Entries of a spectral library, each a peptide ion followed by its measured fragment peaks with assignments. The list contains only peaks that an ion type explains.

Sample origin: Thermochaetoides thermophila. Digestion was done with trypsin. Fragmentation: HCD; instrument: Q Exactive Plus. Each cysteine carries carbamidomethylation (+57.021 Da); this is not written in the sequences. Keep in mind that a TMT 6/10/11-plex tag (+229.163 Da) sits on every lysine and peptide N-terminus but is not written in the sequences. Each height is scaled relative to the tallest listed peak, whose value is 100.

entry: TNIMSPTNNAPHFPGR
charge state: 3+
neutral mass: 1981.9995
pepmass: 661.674
104.053	10 <M immonium>
110.071	9 <H immonium>
171.112	6 <internal-PT-CO>
175.118	11 <y1>
181.097	4 <internal-PT-H2O>
199.107	5 <internal-PT>
207.123	8 <internal-PH-CO>
230.169	18 <whole tag>
235.118	26 <internal-PH>
295.139	4 <internal-PTN-H2O>
307.163	10 <y5++>
312.166	6 <y3-NH3>
313.150	8 <internal-PTN>
329.192	42 <y3>
331.217	7 <b1>
355.689	20 <y6++>
382.187	5 <internal-PHF>
427.192	5 <internal-PTNN>
445.259	25 <b2>
459.236	4 <y4-NH3>
476.260	33 <y4>
498.231	4 <internal-PTNNA>
530.350	15 <a3>
558.343	59 <b3>
596.291	4 <y5-NH3>
613.319	19 <y5>
689.385	54 <b4>
693.348	5 <y6-NH3>
710.372	100 <y6>
748.421	10 <a5>
758.405	16 <b5-H2O>
776.416	87 <b5>
781.409	16 <y7>
895.451	13 <y8>
956.508	5 <b7-H2O>
974.521	9 <b7>
1009.495	15 <y9>
1088.555	7 <b8>
1110.545	8 <y10>
1202.604	9 <b9>
1207.591	9 <y11>
1208.597	10 <y11 isotope>
1273.640	10 <b10>
END
Estimated confidence: high